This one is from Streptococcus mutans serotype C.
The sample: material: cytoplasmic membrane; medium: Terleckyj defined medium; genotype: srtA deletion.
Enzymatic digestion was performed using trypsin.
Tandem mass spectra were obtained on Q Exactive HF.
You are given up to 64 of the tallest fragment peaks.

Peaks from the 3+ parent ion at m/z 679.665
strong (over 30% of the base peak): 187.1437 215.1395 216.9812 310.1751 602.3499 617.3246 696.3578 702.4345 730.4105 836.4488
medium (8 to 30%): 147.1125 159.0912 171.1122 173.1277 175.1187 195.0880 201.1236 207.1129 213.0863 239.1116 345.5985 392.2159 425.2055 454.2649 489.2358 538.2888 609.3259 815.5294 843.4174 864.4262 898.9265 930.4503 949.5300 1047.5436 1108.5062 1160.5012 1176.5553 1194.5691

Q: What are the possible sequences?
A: KPDIYIFDDSFSALDYK
Assignment confidence: high
Runners-up: none

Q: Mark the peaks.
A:
| m/z | ion |
|---|---|
| 696.36 | y6 |
| 730.41 | b6 |
| 310.18 | y2 |
| 617.32 | b5 |
| 1176.56 | b10-H2O |
| 147.11 | y1 |
| 609.33 | y5 |
| 930.45 | y8 |
| 843.42 | y7 |
| 425.21 | y3 |
| 1194.57 | b10 |
| 489.24 | internal-PDIY |
| 538.29 | y4 |
| 1160.50 | y10 |
| 864.43 | b15++ |
| 454.26 | b4 |
| 213.09 | internal-PD |
Likely co-fragmented peptide: VKTDEAWGSLLSFPITSGK (3+, m/z 679.36): y4 392.22, y6 602.35, y8 836.45, y9 949.53